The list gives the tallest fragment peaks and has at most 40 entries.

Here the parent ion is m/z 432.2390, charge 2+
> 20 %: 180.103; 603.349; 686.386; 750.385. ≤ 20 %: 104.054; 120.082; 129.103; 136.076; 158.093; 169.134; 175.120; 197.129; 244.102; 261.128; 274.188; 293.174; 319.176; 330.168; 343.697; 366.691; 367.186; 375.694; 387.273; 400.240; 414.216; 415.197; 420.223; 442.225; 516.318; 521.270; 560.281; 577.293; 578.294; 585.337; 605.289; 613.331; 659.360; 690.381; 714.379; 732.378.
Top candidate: IM[+15.9949]SELVR - 99%
PTMs: oxidation on M2
Chemical formula: C36H66N10O12S
Calculated mass: 862.4582 Da
Share of listed intensity explained: 65%
Bonds covered: 6 of 6
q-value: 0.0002
From protein: Late competence development protein ComFB (DEACI_1335, A0A8S0W2U2)
Neutral mass: 862.463 Da
Order not shown by the fragments: none
Fragment matches:
| m/z | ion |
|---|---|
| 104.054 | imm M |
| 158.093 | y1-NH3 |
| 175.120 | y1 |
| 197.129 | b2-CH4SO |
| 261.128 | b2 |
| 274.188 | y2 |
| 293.174 | y5-H2O^2 |
| 330.168 | SEL internal |
| 343.697 | y6-CH4SO^2 |
| 366.691 | y6-H2O^2 |
| 367.186 | y6-NH3^2 |
| 375.694 | y6^2 |
| 387.273 | y3 |
| 400.240 | precursor-CH4SO^2 |
| 516.318 | y4 |
| 585.337 | y5-H2O |
| 603.349 | y5 |
| 686.386 | y6-CH4SO |
| 732.378 | y6-H2O |
| 750.385 | y6 |
Likely also present: RPGMYIGTTGSR (3+), giving y3 319.176, y4 420.223, b4 442.225, y5 521.270, y6 578.294, b5 605.289

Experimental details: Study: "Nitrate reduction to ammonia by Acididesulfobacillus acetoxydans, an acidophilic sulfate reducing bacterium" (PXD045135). The sample comes from Acididesulfobacillus acetoxydans. Protease used: trypsin. Instrument: Orbitrap Exploris 480 (fragmentation by HCD).